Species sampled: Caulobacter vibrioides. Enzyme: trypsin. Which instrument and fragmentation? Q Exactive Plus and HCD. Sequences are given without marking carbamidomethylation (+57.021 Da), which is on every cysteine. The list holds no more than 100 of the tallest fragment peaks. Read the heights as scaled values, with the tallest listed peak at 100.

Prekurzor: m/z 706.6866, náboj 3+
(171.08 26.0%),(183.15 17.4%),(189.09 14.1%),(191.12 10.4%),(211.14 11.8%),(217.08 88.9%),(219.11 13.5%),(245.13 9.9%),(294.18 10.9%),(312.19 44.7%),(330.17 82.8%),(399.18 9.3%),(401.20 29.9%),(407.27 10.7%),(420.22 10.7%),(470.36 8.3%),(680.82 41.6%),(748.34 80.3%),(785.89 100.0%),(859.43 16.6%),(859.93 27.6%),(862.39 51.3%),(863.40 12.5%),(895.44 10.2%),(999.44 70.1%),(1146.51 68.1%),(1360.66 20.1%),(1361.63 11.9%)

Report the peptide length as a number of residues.
It has 19 residues.

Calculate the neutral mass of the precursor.
With 1.00728 as the proton mass, (m/z − 1.00728) × 3 = 2117.038 Da.

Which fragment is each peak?
183.15 = int. PI-CO | 189.09 = a2 | 191.12 = int. AF-CO | 211.14 = int. PI | 217.08 = b2 | 219.11 = int. AF | 245.13 = y2-NH3 | 294.18 = int. PIT-H2O | 312.19 = int. PIT | 330.17 = b3 | 401.20 = b4 | 420.22 = y4 | 680.82 = y12²⁺ | 748.34 = y7 | 785.89 = y14²⁺ | 859.43 = y15²⁺ | 859.93 = y15²⁺ M+1 | 862.39 = y8 | 999.44 = y9 | 1146.51 = y10

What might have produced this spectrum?
TDIAFPITIFHNPACGTSR
Probability: 99%

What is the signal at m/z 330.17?
What appears at m/z 330.17 is b3, namely the first 3 residues (TDI), charge 1+.

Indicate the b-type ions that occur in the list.
b2, b3 and b4.

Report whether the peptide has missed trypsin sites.
None.